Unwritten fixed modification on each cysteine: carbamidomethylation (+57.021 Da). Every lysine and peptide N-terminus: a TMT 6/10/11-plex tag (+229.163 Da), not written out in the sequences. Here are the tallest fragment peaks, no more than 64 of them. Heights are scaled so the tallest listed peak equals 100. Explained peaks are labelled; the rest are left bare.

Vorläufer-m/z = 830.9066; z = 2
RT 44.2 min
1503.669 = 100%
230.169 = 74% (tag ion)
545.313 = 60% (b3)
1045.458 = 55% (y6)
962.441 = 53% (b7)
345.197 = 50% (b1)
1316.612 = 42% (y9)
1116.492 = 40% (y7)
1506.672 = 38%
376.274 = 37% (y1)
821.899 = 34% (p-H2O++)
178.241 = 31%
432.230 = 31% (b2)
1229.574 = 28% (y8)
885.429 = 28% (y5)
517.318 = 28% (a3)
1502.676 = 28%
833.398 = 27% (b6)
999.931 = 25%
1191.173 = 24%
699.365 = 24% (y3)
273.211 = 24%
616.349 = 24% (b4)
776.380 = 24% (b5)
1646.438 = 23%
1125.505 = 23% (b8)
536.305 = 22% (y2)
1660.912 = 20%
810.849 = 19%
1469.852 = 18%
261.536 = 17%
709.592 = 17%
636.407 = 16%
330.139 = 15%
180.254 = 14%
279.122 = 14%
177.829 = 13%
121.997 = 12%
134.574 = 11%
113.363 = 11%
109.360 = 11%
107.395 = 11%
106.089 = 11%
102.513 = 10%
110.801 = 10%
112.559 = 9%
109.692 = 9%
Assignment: DSLACGEYCK (99%)
Modified residues: only the fixed ones
Formula: C64[13C]8H115N15[15N]2O23S2
Error: -0.9 ppm
Matched intensity: 56%
Backbone bonds with an ion: 9 of 9
Protein's organism: Felis catus
Neutral mass: 1659.799 Da
Order not shown by the fragments: none

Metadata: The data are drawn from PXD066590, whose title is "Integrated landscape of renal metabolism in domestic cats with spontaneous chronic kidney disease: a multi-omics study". Sampled organism(s): Felis catus. Sample conditions: material: kidney cortex. Cleaved with trypsin. The instrument was Orbitrap Fusion Lumos.